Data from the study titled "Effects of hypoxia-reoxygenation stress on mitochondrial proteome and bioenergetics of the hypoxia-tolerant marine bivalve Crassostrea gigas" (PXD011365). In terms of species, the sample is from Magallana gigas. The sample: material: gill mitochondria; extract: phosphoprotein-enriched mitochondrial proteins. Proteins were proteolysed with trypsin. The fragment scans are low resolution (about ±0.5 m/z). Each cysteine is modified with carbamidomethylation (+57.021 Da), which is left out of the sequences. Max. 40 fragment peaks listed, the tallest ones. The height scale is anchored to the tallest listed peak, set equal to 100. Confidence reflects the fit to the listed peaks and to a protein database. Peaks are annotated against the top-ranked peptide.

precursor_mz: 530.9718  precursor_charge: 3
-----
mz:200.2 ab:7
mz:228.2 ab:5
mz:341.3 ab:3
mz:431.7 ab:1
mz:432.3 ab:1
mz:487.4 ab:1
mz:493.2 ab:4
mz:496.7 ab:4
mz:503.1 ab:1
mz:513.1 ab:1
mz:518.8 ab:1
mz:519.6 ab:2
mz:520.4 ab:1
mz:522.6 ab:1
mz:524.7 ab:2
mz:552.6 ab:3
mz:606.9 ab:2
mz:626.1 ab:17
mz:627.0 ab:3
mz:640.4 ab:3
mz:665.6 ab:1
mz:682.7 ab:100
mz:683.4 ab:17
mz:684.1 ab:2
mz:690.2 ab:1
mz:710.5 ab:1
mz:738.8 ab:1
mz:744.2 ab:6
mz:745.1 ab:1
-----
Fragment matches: 682.7 [y11²⁺] | 626.1 [y10²⁺] | 200.2 [a2] | 228.2 [b2] | 493.2 [y12³⁺] | 552.6 [y9²⁺] | 341.3 [b3]
Assignment: NILFVINRPDVYK 99%
Modifications: none
Molecular formula: C75H119N19O19
Error: +0.4 ppm
Matched intensity: 71%
Bonds covered: 4 of 12
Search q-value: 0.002
Precursor neutral mass: 1589.894 Da
Stretches of unproven order: V5-K13